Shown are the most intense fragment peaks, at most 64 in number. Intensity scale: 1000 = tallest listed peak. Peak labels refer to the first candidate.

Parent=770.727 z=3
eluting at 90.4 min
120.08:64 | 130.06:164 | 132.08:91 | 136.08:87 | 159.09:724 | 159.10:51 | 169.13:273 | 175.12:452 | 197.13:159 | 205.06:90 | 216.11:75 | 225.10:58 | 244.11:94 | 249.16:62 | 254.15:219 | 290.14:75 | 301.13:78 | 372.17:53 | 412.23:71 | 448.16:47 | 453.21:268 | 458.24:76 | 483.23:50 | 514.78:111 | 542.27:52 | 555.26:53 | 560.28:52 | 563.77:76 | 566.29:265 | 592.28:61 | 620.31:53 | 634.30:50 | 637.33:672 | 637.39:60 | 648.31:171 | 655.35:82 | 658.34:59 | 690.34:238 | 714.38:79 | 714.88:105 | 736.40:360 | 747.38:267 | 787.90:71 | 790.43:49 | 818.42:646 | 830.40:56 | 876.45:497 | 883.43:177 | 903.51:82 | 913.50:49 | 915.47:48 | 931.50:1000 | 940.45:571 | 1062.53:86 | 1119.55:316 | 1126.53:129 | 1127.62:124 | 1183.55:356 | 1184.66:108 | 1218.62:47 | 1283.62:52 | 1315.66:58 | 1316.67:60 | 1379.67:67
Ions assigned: y1 = 175.12, y2 = 290.14, y3 = 453.21, y4 = 566.29, y5 = 637.33, y6 = 736.40, y7 = 883.43, y8 = 940.45, y9 = 1126.53, y9 2+ = 563.77, y10 = 1183.55, y10 2+ = 592.28, y12 = 1379.67, y12 2+ = 690.34, b5 = 648.31, b6 = 747.38, b7 = 818.42, b8 = 931.50, b9 2+ = 514.78, b10 = 1127.62, b13 2+ = 714.38, b14 2+ = 787.90, y8-CH4SO = 876.45, y9-CH4SO = 1062.53, y9-NH3 2+ = 555.26, y10-CH4SO = 1119.55, y10-CH4SO 2+ = 560.28, y11-CH4SO = 1218.62, y12-CH4SO 2+ = 658.34, b4-H2O = 483.23, b8-H2O = 913.50, a2 = 249.16, a5 = 620.31, a7 = 790.43, a8 = 903.51, internal-PV-CO = 169.13, internal-PV = 197.13, internal-GM(ox) = 205.06, internal-GW-CO = 216.11, internal-SH = 225.10, internal-GW = 244.11, internal-PVG = 254.15, internal-GWG = 301.13, internal-SHF = 372.17, internal-GWGM(ox) = 448.16, F immonium = 120.08, Y immonium = 136.08, W immonium = 159.09, b13 2+ iso1 = 714.88
Peptide candidates:
1. LYSHFVALPVGWGM(ox)VAIYDR: 99%
Mods: oxidation on M14; Elemental formula: C110H160N26O27S; Calculated mass: 2309.1667 Da; Backbone bonds with an ion: 15 of 19; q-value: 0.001; Precursor neutral mass: 2309.159 Da; Cleavage: one end was not made by the enzyme; Stretches of unproven order: L1-F5

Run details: The analysed material came from Nitrososphaera viennensis EN76. Sample details: strain: EN76; material: membrane protein complex (ammonia monooxygenase band); treatment: DSSO cross-linking; medium: freshwater medium with ammonium chloride and pyruvate, continuous culture; extract: DDM membrane extract, BN-PAGE band 7. Digestion: trypsin. The peptide ions were fragmented by HCD; the mass spectrometer was Q Exactive HF.